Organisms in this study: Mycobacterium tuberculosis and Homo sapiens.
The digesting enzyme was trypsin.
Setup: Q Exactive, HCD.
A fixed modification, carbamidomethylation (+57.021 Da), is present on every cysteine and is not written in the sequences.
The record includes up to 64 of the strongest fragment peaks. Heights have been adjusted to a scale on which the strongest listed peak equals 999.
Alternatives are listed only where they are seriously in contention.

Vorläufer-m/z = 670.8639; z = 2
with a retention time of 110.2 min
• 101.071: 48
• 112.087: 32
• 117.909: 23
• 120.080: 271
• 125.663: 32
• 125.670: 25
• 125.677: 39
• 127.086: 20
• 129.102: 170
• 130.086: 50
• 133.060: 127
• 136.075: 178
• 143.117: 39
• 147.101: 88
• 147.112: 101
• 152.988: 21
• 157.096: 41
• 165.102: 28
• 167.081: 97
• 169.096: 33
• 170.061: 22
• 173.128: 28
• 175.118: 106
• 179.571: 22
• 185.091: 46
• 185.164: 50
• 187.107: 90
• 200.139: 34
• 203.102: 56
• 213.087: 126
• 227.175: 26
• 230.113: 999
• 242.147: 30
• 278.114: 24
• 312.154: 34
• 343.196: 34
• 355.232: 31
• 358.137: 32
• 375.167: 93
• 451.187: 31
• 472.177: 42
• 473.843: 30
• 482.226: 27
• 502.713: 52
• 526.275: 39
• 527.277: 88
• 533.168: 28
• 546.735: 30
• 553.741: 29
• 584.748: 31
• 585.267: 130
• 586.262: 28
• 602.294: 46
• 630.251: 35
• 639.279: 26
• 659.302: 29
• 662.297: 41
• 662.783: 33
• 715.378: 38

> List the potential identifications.
QVM(+15.99)NLLVPSLPN
Assignment confidence: near certain, 98%

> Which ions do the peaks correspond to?
y1: 133.060
y2: 230.113
y3: 343.196
y5: 527.277
b3: 375.167
b5: 602.294
b6: 715.378
y2-NH3: 213.087
b3-NH3: 358.137
b5-NH3: 585.267
a1: 101.071
a2: 200.139
PS-CO internal: 157.096
PS-H2O internal: 167.081
PS internal: 185.091
LL internal: 227.175

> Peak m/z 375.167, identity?
At m/z 375.167 the ion is b3, which denotes the first 3 residues (QVM), charge 1+.

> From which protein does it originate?
BPI fold-containing family B member 1 (BPIFB1, Q8TDL5, Homo sapiens), residues 183 to 194.

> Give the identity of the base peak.
The ion y2 gives the peak at m/z 230.113; it corresponds to the last 2 residues (PN), charge 1+.

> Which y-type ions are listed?
y1, y2, y3 and y5.